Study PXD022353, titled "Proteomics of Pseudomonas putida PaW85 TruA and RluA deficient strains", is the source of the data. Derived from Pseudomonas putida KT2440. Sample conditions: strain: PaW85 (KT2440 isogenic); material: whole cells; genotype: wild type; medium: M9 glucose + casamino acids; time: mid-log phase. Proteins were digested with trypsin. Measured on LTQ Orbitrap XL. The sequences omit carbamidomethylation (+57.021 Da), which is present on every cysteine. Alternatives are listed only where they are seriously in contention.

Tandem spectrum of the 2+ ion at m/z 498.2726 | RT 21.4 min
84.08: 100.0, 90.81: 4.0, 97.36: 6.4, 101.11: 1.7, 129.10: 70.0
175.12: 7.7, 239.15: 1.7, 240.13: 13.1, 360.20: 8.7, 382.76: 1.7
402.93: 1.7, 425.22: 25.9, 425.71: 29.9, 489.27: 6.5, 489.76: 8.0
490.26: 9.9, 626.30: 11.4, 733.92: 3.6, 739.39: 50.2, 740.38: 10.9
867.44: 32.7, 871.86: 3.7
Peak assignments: 175.12 y(1) +R, 360.20 y(3) +GQ, 626.30 y(5) +EH, 739.39 y(6) +L, 867.44 y(7) +Q, 425.22 y(7)-H2O^2+, 425.71 y(7)-NH3^2+, 239.15 b(2)-H2O, 240.13 b(2)-NH3, 101.11 a(1), 489.27 prec-H2O^2+, 489.76 prec-NH3^2+, 84.08 imm. K-NH3
Putative peptide: KQLEHGQR
Estimated confidence: high
Close rivals: none in contention
Chemical formula: C41H70N16O13 | Precursor mass error: -0.2 ppm | Neutral mass: 994.531 Da